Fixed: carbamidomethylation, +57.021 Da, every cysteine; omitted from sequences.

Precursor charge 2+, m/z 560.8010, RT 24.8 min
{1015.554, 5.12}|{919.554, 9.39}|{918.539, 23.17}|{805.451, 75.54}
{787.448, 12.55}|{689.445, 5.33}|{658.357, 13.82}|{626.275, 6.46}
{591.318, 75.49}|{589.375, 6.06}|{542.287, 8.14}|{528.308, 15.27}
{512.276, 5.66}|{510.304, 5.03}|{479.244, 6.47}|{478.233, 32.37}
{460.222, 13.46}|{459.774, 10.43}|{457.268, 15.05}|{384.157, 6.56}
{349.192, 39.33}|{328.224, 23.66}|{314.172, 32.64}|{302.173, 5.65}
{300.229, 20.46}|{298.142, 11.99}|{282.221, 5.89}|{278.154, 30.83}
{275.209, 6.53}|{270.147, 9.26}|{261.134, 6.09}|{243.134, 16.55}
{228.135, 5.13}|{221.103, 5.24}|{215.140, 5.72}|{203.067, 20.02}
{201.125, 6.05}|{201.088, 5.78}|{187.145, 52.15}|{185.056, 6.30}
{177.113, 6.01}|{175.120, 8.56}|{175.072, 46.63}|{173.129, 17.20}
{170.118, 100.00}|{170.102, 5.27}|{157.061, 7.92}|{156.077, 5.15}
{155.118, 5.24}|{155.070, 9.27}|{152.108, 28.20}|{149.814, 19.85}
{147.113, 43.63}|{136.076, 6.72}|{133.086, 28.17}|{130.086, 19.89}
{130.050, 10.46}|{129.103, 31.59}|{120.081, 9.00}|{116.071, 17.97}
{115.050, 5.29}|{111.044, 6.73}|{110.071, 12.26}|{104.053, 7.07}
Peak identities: y1 +K = 147.113, y2 +M = 278.154, y3 +A = 349.192, y4 +E = 478.233, y5 +L = 591.318, y6 +K[+86.0368] = 805.451, y7 +L = 918.539, y7^2 = 459.774, b2 +DS = 203.067, y1-H2O = 129.103, y1-NH3 = 130.086, y4-H2O = 460.222, y6-H2O = 787.448, b2-H2O = 185.056, b3-H2O = 298.142, b4-H2O = 512.276, a2 = 175.072, int SL-CO = 173.129, int EA = 201.088, int SL = 201.125, int LE-CO = 215.140, int LE = 243.134, int LK[+86.0368]-CO = 300.229, int LEA = 314.172, int LK[+86.0368] = 328.224, int K[+86.0368]LE = 457.268, int K[+86.0368]LEA = 528.308, imm M = 104.053
Possible identities: {"DSLK[+86.0368]LEAMK": "90%"}
Elemental formula: C48H85N11O17S
Calculated monoisotopic mass: 1119.5846 Da
Error: +2.6 ppm
Bond coverage: 7 of 8
Neutral mass: 1119.587 Da
Order taken from the database: D1-S2

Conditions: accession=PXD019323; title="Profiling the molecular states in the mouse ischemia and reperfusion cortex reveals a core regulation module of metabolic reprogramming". Derived from Mus musculus. Protein cleavage by trypsin. Run on Q Exactive Plus, fragmented with HCD.